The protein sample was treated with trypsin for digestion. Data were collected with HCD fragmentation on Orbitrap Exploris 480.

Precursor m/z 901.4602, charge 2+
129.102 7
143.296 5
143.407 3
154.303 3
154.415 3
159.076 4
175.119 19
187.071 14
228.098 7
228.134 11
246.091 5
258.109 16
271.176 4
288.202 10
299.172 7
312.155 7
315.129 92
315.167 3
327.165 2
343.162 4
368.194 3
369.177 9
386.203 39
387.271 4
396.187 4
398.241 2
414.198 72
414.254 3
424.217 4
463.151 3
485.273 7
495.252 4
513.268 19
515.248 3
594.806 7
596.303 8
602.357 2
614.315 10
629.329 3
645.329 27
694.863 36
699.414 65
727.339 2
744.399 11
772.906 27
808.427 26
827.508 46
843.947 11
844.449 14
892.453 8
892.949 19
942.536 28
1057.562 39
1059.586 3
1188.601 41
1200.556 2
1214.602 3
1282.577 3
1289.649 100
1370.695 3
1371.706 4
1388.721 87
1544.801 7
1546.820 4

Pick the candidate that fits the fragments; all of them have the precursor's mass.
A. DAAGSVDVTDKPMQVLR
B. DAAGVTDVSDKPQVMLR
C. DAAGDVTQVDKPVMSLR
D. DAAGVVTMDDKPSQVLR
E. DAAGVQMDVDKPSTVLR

The answer is D. The matched b and y ions number 11 for A, 14 for B, 10 for C, 26 for D and 14 for E.

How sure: 99%
Fragment annotation:
175.119 y1
288.202 y2
387.271 y3
602.357 y5
699.414 y6
827.508 y7
942.536 y8
1057.562 y9
1188.601 y10
594.806 y10^2
1289.649 y11
645.329 y11^2
1388.721 y12
694.863 y12^2
744.399 y13^2
1544.801 y14
772.906 y14^2
808.427 y15^2
843.947 y16^2
187.071 b2
258.109 b3
315.129 b4
414.198 b5
513.268 b6
614.315 b7
1200.556 b12
271.176 y2-17
1370.695 y12-18
396.187 b5-18
495.252 b6-18
596.303 b7-18
727.339 b8-18
159.076 a2
386.203 a5
485.273 a6
892.453 p-18^2
892.949 p-17^2
228.134 int. QV
299.172 int. AAGV
315.167 int. SQV
463.151 int. TMDD
844.449 y16^2+i
1371.706 y12-18+i